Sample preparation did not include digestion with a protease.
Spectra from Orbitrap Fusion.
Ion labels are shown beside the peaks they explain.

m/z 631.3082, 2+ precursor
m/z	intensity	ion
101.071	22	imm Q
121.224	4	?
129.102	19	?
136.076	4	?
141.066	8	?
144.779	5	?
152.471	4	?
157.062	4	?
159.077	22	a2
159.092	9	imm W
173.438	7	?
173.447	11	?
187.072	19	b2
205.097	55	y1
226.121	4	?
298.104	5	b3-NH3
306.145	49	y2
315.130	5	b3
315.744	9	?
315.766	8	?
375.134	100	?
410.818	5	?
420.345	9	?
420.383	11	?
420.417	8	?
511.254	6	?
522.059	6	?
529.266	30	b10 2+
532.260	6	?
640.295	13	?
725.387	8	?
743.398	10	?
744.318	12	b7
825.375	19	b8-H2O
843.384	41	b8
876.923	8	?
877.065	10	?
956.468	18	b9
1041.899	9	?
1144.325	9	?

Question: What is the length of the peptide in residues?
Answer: The peptide has 11 residues.

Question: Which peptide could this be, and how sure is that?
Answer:
  GEQGEDKVLTW 99%

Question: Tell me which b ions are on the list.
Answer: b2, b3, b7, b8, b9 and b10.

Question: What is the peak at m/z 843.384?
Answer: m/z 843.384 corresponds to b8, i.e. the first 8 residues (GEQGEDKV), charge 1+.

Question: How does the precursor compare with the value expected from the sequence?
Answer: We calculate m/z 631.3066, so the error is +2.5 ppm.